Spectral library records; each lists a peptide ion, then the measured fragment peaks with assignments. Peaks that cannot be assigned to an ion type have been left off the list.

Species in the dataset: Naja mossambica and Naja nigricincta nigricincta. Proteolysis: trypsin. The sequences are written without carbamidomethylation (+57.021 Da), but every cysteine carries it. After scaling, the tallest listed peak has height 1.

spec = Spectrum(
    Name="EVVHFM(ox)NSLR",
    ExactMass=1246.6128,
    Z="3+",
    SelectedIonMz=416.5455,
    Mz=np.array([120.081, 175.119, 201.123, 209.140, 211.108, 237.134, 257.139, 285.134, 288.203, 375.235, 384.202, 428.724, 447.234, 452.211, 460.723, 472.254, 478.259, 489.278, 501.744, 510.258, 572.315, 594.302, 636.313, 719.383, 766.353, 783.382]),
    int=np.array([0.46, 0.83, 0.50, 0.31, 0.15, 1.00, 0.32, 0.38, 0.71, 0.62, 0.21, 0.74, 0.90, 0.45, 0.82, 0.35, 0.16, 0.81, 0.19, 0.35, 0.34, 0.78, 0.19, 0.89, 0.26, 0.53]),
    ann=["immonium F", "y1", "a2", "int. VH-CO", "b2-H2O", "int. VH", "int. HF-CO", "int. HF", "y2", "y3", "int. VHF", "y7-CH4SO++", "b4-H2O", "y7-NH3++", "y7++", "y4-NH3", "y8-CH4SO++", "y4", "y8-NH3++", "y8++", "y5-CH4SO", "b5-H2O", "y5", "y6-CH4SO", "y6-NH3", "y6"]
)
Probability: 99%

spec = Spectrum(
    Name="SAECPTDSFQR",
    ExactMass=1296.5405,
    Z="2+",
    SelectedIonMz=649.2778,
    Mz=np.array([131.082, 133.043, 159.077, 171.113, 175.119, 199.108, 262.085, 270.109, 272.070, 288.119, 290.081, 303.177, 359.139, 361.117, 416.700, 420.154, 425.706, 448.151, 450.246, 496.714, 497.212, 505.722, 537.279, 634.291, 635.280, 652.305, 753.353, 832.393, 833.387, 850.405, 993.411, 1010.439, 1139.478]),
    int=np.array([0.21, 0.16, 0.34, 0.02, 0.06, 0.03, 0.03, 0.03, 0.06, 0.29, 0.21, 0.03, 0.02, 0.03, 0.02, 0.04, 0.19, 0.07, 0.06, 0.06, 0.07, 0.16, 0.47, 0.02, 0.03, 0.30, 0.14, 0.07, 0.05, 1.00, 0.02, 0.18, 0.06]),
    ann=["a2", "immonium C(cam)", "b2", "int. PT-CO", "y1", "int. PT", "int. EC-CO", "b3-H2O", "int. EC-H2O", "b3", "int. EC", "y2", "int. CPT", "int. AEC", "y7-H2O++", "a4", "y7++", "b4", "y3", "y8-H2O++", "y8-NH3++", "y8++", "y4", "y5-H2O", "y5-NH3", "y5", "y6", "y7-H2O", "y7-NH3", "y7", "y8-NH3", "y8", "y9"]
)
Probability: 99%